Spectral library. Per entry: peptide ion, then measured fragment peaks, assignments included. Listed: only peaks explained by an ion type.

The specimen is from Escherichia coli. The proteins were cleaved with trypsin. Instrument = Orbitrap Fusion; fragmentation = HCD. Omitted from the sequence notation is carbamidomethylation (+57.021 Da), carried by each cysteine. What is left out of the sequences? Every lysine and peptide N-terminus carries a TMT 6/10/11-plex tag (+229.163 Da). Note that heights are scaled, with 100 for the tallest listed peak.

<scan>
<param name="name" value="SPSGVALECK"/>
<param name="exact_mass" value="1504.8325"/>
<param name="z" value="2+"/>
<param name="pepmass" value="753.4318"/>
<mz>289.214 317.208 376.282 473.299 536.312 558.314 629.388 657.383 665.355 728.419 744.435 778.439 841.503 849.476 970.545 1005.565 1092.596 1189.647</mz>
<intensity>26 61 100 12 37 12 12 20 28 25 29 24 17 29 14 13 10 59</intensity>
<assignment>"a1" "b1" "y1" "a3" "y2" "b4" "a5" "b5" "y3" "b6" "precursor-18(2+)" "y4" "b7" "y5" "b8" "y7" "y8" "y9"</assignment>
</scan>
Conf.: 99%

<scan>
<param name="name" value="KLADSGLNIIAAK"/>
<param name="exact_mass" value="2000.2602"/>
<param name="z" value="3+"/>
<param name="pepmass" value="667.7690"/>
<mz>294.224 376.281 386.284 443.797 447.318 487.313 515.824 518.355 572.366 587.439 620.880 629.387 629.888 631.439 662.092 685.929 686.430 744.523 858.565 886.586 1030.639 1115.718 1116.716 1143.723 1257.766 1258.768</mz>
<intensity>3 20 3 34 25 7 27 60 29 4 3 91 100 38 3 20 25 8 6 5 5 3 4 4 8 9</intensity>
<assignment>"b1(2+)" "y1" "b3(2+)" "b4(2+)" "y2" "b5(2+)" "b6(2+)" "y3" "b7(2+)" "b1" "b8-17(2+)" "b8(2+)" "b8(2+) 13C" "y4" "precursor-17(3+)" "b9(2+)" "b9(2+) 13C" "y5" "y6" "b4" "b6" "y9" "y9 13C" "b7" "b8" "b8 13C"</assignment>
</scan>
Conf.: 99%

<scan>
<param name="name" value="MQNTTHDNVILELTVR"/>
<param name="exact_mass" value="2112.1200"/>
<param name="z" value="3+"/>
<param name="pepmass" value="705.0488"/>
<mz>110.071 175.119 253.093 471.740 472.242 488.320 529.253 529.754 586.274 603.318 617.361 635.808 636.309 730.445 787.400 805.412 843.530 942.596 1056.641 1057.640 1171.540 1171.665</mz>
<intensity>70 22 55 18 27 24 61 62 84 31 26 52 57 54 22 83 100 16 28 34 22 38</intensity>
<assignment>"imm H" "y1" "HD internal" "b6(2+)" "b2-17" "y4" "b7(2+)" "b7(2+) 13C" "b8(2+)" "b3" "y5" "b9(2+)" "b9(2+) 13C" "y6" "b5-18" "b5" "y7" "y8" "y9" "y9 13C" "b8" "y10"</assignment>
</scan>
Conf.: 99%

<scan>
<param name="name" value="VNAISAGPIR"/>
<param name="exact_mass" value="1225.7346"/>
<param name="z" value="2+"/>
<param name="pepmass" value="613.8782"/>
<mz>175.118 301.249 329.244 368.228 425.250 442.277 443.286 486.329 514.324 600.345 605.372 627.408 713.427 714.438 767.466 785.474 842.498 898.510</mz>
<intensity>100 43 62 37 24 12 27 15 49 19 27 29 18 41 11 28 50 20</intensity>
<assignment>"y1" "a1" "b1" "y3-17" "y4-17" "y4" "b2" "a3" "b3" "y6" "precursor-17(2+)" "b4" "y7" "b5" "b6-18" "b6" "b7" "y9"</assignment>
</scan>
Conf.: 99%

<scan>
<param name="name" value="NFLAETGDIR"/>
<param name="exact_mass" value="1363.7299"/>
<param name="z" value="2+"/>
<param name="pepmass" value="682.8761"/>
<mz>120.081 158.092 175.119 271.176 274.103 288.203 316.224 344.219 463.292 491.287 561.299 576.377 604.371 673.871 674.362 675.408 761.378 776.456 804.451 874.463 905.497 962.518 1021.529 1059.536 1060.521 1077.546</mz>
<intensity>2 4 20 7 2 100 4 15 8 15 6 3 16 2 3 13 4 3 14 5 3 2 5 2 2 36</intensity>
<assignment>"imm F" "y1-17" "y1" "y2-17" "TGD internal" "y2" "a1" "b1" "a2" "b2" "y5" "a3" "b3" "precursor-18(2+)" "precursor-17(2+)" "b4" "y7" "a5" "b5" "y8" "b6" "b7" "y9" "b8-18" "b8-17" "b8"</assignment>
</scan>
Conf.: 99%